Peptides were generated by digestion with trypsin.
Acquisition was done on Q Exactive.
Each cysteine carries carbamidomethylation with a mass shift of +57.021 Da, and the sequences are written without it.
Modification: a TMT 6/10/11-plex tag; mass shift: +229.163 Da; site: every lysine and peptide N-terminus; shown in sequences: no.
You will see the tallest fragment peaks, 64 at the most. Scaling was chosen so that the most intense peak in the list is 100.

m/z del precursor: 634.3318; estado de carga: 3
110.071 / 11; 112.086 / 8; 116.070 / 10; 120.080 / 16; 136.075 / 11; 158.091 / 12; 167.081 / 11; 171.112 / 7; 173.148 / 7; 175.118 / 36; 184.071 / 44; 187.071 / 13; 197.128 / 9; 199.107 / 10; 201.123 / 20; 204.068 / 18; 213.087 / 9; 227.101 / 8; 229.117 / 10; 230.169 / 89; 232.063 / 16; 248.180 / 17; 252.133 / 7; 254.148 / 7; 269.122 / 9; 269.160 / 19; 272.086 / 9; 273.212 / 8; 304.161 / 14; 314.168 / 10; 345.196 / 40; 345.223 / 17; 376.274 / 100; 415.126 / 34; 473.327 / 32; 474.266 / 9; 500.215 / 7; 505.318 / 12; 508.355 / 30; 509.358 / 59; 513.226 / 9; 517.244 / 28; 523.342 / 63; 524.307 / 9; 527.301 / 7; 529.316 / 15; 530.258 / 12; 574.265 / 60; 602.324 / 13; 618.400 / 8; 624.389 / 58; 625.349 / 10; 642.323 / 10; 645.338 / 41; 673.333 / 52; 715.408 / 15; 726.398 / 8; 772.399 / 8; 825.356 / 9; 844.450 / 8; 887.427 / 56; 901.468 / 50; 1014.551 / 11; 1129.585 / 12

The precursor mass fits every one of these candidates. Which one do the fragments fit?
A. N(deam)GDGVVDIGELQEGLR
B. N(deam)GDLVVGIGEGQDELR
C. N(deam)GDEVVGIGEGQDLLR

A

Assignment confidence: 0.99
Peak assignments:
  230.17 whole tag
  574.27 b4
  887.43 b7
  673.33 b5
  901.47 y8
  645.34 a5
  345.20 b1
  175.12 y1
  517.24 b3
  345.22 y3
  715.41 y6
  602.32 y5
  158.09 y1-17
  1129.59 y10
  1014.55 y9
  314.17 internal-VVD
  474.27 y4
  844.45 y7
  112.09 imm(R-17)
  772.40 b6
  500.22 b3-17